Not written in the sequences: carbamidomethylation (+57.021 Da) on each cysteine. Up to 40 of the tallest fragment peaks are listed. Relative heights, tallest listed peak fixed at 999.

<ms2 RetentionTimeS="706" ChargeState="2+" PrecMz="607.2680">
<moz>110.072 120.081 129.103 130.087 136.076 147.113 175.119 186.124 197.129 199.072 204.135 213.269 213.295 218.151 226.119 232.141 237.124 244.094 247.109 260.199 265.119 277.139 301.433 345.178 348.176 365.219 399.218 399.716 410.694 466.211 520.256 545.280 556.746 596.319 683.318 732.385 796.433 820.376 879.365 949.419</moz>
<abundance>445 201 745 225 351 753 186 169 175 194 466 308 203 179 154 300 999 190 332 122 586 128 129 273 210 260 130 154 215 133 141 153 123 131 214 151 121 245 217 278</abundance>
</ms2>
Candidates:
1. TYEHYNAMGK - confident, 99%
Formula: C53H76N14O17S; Precursor error: -1.6 ppm; Explained intensity: 62%; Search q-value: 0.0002; Residues whose order the peaks leave open: N6-A7
Peak assignments:
110.072	immonium H
129.103	y(1)-18
130.087	y(1)-17
136.076	immonium Y
147.113	y(1)
186.124	y(2)-18
204.135	y(2)
237.124	a(2)
247.109	b(2)-18
265.119	b(2)
410.694	y(7)(2+)
466.211	y(8)-18(2+)
520.256	y(5)
556.746	y(9)(2+)
683.318	y(6)
820.376	y(7)
879.365	b(7)
949.419	y(8)

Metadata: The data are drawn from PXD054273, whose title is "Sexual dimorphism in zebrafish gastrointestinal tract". Origin (species): Danio rerio. Recorded for this sample: material: gastrointestinal tract. Enzyme used for proteolysis: trypsin. These are HCD spectra acquired on Q Exactive HF.